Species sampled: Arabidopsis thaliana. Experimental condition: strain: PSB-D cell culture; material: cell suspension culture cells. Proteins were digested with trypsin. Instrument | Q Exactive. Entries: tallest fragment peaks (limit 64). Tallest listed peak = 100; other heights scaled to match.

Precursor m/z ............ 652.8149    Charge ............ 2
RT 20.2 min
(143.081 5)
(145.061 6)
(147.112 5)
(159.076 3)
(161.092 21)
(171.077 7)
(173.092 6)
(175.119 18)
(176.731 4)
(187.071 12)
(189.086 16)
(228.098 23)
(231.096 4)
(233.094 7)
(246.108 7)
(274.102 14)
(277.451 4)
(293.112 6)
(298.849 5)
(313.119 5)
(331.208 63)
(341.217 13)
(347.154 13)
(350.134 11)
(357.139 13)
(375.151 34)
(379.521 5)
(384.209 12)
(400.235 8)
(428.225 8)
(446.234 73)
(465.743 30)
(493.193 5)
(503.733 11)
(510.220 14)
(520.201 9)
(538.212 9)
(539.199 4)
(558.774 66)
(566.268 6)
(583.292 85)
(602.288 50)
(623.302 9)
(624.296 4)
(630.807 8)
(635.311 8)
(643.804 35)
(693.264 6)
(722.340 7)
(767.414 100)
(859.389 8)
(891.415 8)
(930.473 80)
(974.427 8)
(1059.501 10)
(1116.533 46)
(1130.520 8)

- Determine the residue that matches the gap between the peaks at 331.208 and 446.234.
  The distance between the peaks is 115.026, which fits the residue mass of asparagine (N) with deamidation, 115.027.

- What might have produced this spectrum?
  TSGEYLAHN[Deamidated]GVR
Reliability: 99%
Alternatives: none

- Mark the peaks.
  175.119 y1, 331.208 y3, 446.234 y4, 583.292 y5, 767.414 y7, 384.209 y7++, 930.473 y8, 465.743 y8++, 1116.533 y10, 558.774 y10++, 602.288 y11++, 189.086 b2, 246.108 b3, 375.151 b4, 538.212 b5, 722.340 b7, 859.389 b8, 974.427 b9, 1130.520 b11, 428.225 y4-H2O, 566.268 y5-NH3, 171.077 b2-H2O, 228.098 b3-H2O, 357.139 b4-H2O, 520.201 b5-H2O, 161.092 a2, 347.154 a4, 510.220 a5, 643.804 precursor-H2O++, 145.061 int SG, 159.076 int GE-CO, 187.071 int GE, 274.102 int SGE, 293.112 int EY, 350.134 int GEY

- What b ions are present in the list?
  b2, b3, b4, b5, b7, b8, b9 and b11.

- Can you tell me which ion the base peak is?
  The peak at m/z 767.414 comes from y7, that is, the last 7 residues (LAHNGVR), charge 1+.